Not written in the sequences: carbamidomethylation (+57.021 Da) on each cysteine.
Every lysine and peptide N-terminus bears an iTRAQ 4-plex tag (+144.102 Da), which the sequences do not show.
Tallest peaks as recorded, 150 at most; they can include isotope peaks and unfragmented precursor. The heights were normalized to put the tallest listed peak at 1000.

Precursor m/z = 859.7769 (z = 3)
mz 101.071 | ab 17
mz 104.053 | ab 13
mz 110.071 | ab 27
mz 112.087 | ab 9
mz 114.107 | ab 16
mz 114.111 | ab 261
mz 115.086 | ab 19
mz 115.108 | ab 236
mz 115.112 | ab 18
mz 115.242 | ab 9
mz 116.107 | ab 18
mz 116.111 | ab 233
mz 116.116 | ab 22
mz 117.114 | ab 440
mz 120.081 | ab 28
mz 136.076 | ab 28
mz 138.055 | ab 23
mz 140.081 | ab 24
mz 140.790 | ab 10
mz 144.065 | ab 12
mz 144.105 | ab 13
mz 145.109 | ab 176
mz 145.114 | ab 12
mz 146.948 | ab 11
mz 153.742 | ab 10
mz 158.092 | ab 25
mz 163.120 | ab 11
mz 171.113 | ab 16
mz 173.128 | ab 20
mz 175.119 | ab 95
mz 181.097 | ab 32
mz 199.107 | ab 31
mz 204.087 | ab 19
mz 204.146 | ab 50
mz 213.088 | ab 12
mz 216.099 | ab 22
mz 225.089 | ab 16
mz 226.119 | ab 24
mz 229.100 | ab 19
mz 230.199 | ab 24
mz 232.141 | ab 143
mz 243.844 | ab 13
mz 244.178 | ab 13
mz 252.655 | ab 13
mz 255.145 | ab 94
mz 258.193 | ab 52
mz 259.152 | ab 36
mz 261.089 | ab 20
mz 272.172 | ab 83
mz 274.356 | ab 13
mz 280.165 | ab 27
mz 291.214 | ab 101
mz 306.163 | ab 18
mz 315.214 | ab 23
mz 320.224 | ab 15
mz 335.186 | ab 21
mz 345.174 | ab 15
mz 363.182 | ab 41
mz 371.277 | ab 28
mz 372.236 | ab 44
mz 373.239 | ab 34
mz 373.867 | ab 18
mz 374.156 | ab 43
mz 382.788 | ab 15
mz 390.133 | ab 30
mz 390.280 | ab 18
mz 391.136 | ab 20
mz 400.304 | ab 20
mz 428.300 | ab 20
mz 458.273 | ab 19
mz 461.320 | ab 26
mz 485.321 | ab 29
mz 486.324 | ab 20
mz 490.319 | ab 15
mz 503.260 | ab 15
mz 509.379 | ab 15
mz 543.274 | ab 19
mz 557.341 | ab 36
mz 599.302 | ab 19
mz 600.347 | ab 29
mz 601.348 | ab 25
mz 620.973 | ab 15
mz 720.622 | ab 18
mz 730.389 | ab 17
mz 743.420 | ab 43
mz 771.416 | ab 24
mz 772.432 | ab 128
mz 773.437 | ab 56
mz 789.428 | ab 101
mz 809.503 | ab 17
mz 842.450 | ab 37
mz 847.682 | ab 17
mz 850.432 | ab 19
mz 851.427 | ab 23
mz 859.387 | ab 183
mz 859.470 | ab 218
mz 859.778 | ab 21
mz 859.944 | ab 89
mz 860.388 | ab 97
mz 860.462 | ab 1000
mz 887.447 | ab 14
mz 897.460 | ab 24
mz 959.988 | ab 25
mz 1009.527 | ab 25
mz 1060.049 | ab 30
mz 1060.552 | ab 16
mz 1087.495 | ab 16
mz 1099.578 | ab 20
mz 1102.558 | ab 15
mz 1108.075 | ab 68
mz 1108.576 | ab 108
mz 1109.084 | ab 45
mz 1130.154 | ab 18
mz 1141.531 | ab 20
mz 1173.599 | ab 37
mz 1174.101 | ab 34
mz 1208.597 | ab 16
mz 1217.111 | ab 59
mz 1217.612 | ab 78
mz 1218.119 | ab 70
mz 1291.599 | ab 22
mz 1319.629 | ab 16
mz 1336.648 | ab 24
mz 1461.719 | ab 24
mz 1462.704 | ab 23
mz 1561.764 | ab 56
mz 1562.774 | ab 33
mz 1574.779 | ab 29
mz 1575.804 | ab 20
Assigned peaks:
175.119 y1 +R
272.172 y2 +P
458.273 y4 +SV
557.341 y5 +V
772.432 y7 +SQ
1102.558 y10 +NTD
1336.648 y12 +SF
1561.764 y14 +PQ
1108.075 y20++
1173.599 y21++ +M
232.141 b1 +S
363.182 b2 +M
158.092 y1-NH3
255.145 y2-NH3
1319.629 y12-NH3
850.432 y15-H2O++
345.174 b2-H2O
543.274 b4-H2O
842.450 b7-H2O
204.146 a1
335.186 a2
859.778 p+++
101.071 Imm-Q
104.053 Imm-M
112.087 Imm-R-NH3
120.081 Imm-F
145.109 tag ion
114.107 tag reporter
114.111 tag reporter
115.108 tag reporter
115.112 tag reporter
116.107 tag reporter
116.111 tag reporter
116.116 tag reporter
117.114 tag reporter
773.437 y7 M+1
1108.576 y20++ M+1
1109.084 y20++ M+2
1174.101 y21++ M+1
1562.774 y14 M+1
Plausible peptides: {"SMPTVSLRPQSFNTDSQVSVPR": "very strong"}
Chemical formula: C107[13C]3H181N32[15N]O36S
Precursor mass error: -1.9 ppm
Intensity explained: 43%
Cleavages seen: 10 of 21
Source protein: Expressed sequence BB014433 (BB014433, Q8C5R5)
Order not shown by the fragments: P3-R8, P9-Q10, S11-F12, N13-D15, S16-Q17, S19-V20

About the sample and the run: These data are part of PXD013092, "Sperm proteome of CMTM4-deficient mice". The origin of the sample is Mus musculus. Sample conditions: material: sperm; itraq mix: Cmtm4 knockout and wild type. The digestion used trypsin. The instrument in this experiment was Q Exactive.